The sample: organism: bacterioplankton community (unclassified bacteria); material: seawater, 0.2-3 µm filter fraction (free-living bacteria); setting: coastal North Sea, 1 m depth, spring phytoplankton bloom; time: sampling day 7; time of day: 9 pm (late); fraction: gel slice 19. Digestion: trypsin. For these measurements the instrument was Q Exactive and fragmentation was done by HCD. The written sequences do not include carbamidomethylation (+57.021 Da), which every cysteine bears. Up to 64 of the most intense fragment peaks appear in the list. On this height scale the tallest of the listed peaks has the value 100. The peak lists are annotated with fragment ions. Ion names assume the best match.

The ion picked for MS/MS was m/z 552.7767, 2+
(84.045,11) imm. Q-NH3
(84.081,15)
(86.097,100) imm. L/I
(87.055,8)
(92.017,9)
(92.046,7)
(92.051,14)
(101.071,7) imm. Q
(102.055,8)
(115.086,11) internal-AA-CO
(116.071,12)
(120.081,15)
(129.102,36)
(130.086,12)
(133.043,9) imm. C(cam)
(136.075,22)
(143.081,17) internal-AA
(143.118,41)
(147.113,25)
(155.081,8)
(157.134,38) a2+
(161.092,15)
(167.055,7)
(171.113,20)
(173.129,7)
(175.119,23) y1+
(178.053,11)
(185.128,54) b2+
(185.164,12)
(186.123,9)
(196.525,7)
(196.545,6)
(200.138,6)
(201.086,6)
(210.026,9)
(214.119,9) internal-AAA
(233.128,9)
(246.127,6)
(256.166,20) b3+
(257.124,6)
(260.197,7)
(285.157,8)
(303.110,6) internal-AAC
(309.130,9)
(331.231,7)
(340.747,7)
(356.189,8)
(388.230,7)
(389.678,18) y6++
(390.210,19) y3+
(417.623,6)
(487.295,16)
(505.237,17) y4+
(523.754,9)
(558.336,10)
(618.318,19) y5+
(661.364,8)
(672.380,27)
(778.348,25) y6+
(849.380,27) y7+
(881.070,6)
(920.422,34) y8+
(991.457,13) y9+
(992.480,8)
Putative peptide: LAAACLDSQR
ID confidence: 99%
Modifications: only the fixed ones | Chemical formula: C44H77N15O16S | Theoretical neutral mass: 1103.5393 Da | Matched intensity: 48% | Bonds covered: 8 of 9 | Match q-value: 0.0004 | Precursor neutral mass: 1103.539 Da